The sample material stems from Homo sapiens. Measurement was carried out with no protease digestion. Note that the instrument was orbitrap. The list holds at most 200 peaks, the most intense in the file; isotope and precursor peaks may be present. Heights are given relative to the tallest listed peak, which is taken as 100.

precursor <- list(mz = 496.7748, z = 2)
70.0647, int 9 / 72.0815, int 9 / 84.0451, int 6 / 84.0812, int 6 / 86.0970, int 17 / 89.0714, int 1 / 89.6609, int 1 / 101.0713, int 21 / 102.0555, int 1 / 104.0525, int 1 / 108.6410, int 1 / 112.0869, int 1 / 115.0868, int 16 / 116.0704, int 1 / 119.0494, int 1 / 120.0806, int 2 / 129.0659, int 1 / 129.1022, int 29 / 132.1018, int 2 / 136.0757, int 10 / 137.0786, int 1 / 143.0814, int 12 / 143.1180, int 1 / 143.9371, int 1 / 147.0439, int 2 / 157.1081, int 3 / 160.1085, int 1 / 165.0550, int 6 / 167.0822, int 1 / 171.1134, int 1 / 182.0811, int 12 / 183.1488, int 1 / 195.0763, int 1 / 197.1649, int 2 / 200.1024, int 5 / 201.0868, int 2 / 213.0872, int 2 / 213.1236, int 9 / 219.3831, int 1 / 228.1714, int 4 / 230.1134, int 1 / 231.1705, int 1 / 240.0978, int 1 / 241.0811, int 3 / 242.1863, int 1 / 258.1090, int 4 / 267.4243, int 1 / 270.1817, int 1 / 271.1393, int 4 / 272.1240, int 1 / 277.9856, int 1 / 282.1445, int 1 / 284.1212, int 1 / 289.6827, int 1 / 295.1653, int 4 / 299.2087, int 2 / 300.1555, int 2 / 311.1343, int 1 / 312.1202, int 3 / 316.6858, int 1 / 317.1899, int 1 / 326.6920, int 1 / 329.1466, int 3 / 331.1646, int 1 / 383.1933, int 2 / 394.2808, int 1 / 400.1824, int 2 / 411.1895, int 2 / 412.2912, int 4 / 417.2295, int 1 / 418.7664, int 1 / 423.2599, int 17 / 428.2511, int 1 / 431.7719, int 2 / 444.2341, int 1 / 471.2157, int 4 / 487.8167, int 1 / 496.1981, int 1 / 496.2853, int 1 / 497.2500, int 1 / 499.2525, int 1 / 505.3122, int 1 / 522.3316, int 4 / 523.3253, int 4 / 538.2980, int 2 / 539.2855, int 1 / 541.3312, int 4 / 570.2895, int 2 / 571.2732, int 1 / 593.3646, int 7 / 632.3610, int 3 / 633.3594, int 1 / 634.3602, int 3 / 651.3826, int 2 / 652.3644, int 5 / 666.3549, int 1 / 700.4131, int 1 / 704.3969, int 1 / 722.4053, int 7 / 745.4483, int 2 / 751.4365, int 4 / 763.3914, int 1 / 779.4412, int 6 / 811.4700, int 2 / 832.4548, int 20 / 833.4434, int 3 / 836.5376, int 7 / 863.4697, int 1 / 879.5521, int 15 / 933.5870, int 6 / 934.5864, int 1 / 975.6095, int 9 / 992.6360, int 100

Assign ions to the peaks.
182.0811 (y1 +Y); 295.1653 (y2 +L); 423.2599 (y3 +K); 522.3316 (y4 +V); 593.3646 (y5 +A); 722.4053 (y6 +E); 143.0814 (b2 +AA); 271.1393 (b3 +Q); 400.1824 (b4 +E); 471.2157 (b5 +A); 570.2895 (b6 +V); 811.4700 (b8 +KL); 704.3969 (y6-H2O); 832.4548 (y7-H2O); 833.4434 (y7-NH3); 115.0868 (a2); 282.1445 (int(EAV-H2O)); 299.2087 (int(AVK)); 300.1555 (int(EAV)); 311.1343 (int(AQE-H2O)); 329.1466 (int(AQE)); 412.2912 (int(AVKL)); 428.2511 (int(EAVK)); 72.0815 (imm V); 84.0451 (imm E-H2O); 84.0812 (imm K-NH3); 86.0970 (imm L/I); 101.0713 (imm Q); 102.0555 (imm E); 136.0757 (imm Y); 137.0786 (imm Y isotope)

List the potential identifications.
AAQEAVKLY - very strong, 99%

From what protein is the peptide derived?
Heterogeneous nuclear ribonucleoprotein Q (SYNCRIP, O60506), residues 215 to 223.

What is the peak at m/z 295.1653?
m/z 295.1653: y2, the last 2 residues (LY), charge 1+.

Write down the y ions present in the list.
y1, y2, y3, y4, y5 and y6.